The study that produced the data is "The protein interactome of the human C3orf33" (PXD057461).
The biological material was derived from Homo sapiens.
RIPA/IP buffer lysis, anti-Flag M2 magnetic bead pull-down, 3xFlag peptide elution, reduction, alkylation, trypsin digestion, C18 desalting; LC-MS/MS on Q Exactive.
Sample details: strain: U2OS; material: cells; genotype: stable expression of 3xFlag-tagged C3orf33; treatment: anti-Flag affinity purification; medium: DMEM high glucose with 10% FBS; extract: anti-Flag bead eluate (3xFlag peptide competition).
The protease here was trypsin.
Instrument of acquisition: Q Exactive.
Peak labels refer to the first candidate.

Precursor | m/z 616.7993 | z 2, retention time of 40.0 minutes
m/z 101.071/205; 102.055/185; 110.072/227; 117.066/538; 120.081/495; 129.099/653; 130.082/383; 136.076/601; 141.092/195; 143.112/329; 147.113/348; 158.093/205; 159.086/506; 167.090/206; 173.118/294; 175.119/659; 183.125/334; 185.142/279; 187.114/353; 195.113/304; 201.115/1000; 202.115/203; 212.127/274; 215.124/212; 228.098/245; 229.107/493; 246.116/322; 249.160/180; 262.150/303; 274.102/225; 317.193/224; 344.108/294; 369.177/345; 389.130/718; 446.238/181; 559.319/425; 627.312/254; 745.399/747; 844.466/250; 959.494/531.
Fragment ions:
175.119,y1
317.193,y3
446.238,y4
559.319,y5
745.399,y6
844.466,y7
959.494,y8
274.102,b2
389.130,b3
158.093,y1-NH3
117.066,a1
102.055,E immonium
Assignment: (cam)-SEDVWLEAAR (low); or SE(cam)DVWLEAAR (very low)
Same sequence; the site is what is uncertain.
Neutral mass: 1231.584 Da